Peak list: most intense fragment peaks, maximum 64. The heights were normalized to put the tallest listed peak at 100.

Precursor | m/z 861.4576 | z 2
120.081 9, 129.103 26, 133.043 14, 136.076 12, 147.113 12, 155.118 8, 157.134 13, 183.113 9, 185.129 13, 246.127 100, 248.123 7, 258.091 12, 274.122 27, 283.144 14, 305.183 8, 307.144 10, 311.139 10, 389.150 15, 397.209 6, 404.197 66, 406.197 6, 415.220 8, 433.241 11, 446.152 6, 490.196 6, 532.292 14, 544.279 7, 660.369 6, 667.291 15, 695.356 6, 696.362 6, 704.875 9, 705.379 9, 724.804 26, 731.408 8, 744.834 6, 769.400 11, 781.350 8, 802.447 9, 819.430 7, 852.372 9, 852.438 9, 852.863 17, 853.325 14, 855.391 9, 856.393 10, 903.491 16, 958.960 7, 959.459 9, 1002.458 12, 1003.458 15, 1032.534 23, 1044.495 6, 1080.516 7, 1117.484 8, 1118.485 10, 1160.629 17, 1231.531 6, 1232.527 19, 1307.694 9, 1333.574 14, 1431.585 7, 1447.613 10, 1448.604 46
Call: AIETFKETAANIGASAK
P(correct): 99%
Modified residues: none
Monoisotopic mass: 1720.8996 Da
Intensity explained: 27%
Bond coverage: 12 of 16
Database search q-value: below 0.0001
Residues the ladder does not order: A1-I2, N11-I12, G13-A14, S15-A16
Peak annotations: y1 +K = 147.113, y3 +SA = 305.183, y5 +GA = 433.241, y7 +NI = 660.369, y8 +A = 731.408, y9 +A = 802.447, y10 +T = 903.491, y11 +E = 1032.534, y12 +K = 1160.629, y13 +F = 1307.694, y14++ +T = 704.875, y15++ +E = 769.400, b2 +AI = 185.129, b4 +ET = 415.220, b7 +FKE = 819.430, y1-H2O = 129.103, y14-NH3++ = 696.362, b4-H2O = 397.209, b5-H2O = 544.279, a2 = 157.134, imm F = 120.081, y14++ isotope = 705.379
Another precursor seems to contribute: C(cam)LDTNDFC(cam)YKPC(cam)K/2 at m/z 860.86, with b2 = 274.122, y2 = 307.144, b3 = 389.150, y3 = 404.197, b4 = 490.196, y4 = 532.292, y5 = 695.356, y6 = 855.391, y7 = 1002.458, y8 = 1117.484, y9 = 1231.531

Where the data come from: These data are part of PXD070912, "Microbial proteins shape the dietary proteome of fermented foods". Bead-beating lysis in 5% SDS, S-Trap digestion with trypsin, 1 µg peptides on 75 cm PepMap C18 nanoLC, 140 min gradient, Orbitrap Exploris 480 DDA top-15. Conditions of this sample: material: tempeh; extract: SDS lysate, S-Trap tryptic peptides. The protease used was trypsin. MS2 spectra: HCD, acquired on Orbitrap Exploris 480.